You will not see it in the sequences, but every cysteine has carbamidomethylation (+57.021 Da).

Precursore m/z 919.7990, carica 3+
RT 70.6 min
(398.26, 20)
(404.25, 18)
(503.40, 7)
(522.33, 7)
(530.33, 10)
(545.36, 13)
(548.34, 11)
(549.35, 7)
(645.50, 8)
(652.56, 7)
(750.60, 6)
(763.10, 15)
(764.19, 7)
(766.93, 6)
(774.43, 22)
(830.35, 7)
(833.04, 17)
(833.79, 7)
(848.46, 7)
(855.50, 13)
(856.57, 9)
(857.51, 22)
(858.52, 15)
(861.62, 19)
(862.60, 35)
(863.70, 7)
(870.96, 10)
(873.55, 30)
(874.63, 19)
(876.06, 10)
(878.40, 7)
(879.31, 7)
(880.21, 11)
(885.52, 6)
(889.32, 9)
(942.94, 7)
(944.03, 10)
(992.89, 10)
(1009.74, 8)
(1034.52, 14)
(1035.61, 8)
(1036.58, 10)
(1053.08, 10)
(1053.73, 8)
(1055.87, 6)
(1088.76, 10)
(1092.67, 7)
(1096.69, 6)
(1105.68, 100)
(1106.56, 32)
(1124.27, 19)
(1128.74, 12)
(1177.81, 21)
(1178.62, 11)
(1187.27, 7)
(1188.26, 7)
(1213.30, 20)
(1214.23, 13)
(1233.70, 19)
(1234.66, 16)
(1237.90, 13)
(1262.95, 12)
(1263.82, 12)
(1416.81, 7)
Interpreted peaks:
y4: 404.25
y5: 503.40
y10: 1034.52
y12: 1233.70
y16 2+: 861.62
y17 2+: 942.94
y21 2+: 1187.27
y22 2+: 1237.90
b5: 548.34
b8: 873.55
b9: 1036.58
b13 2+: 763.10
b15 2+: 862.60
b19 2+: 1092.67
b21 2+: 1177.81
b22 2+: 1213.30
b23 2+: 1262.95
y20-H2O 2+: 1096.69
b5-H2O: 530.33
b8-H2O: 855.50
y8 or b7: 774.43
y18 2+ or b17 2+: 992.89
y11 or y20 2+: 1105.68
b8-H2O iso1: 856.57
b8 iso1: 874.63
y10 iso1: 1035.61
y12 iso1: 1234.66
Matches: {"LGITYPEVYNM(ox)QVQAIM(ox)EAAVAVSK": "almost certain"}
PTMs: oxidation on M11 and oxidation on M17; Elemental formula: C122H197N29O39S2; Monoisotopic mass: 2756.3765 Da; Intensity explained: 55%; Backbone bonds with an ion: 12 of 24; From protein: pyruvate, phosphate dikinase (TCDM_00696, V5BBD4); Position in protein: 695-719; Precursor neutral mass: 2756.375 Da

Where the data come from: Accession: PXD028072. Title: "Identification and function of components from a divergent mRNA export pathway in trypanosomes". The sample material stems from Trypanosoma cruzi Dm28c. Recorded for this sample: strain: Dm28c; treatment: pull-down bait TcSub2. Protein digestion was performed with trypsin. These spectra were measured on LTQ Orbitrap XL ETD. Fragment masses are of low resolution, good to about 0.5 m/z.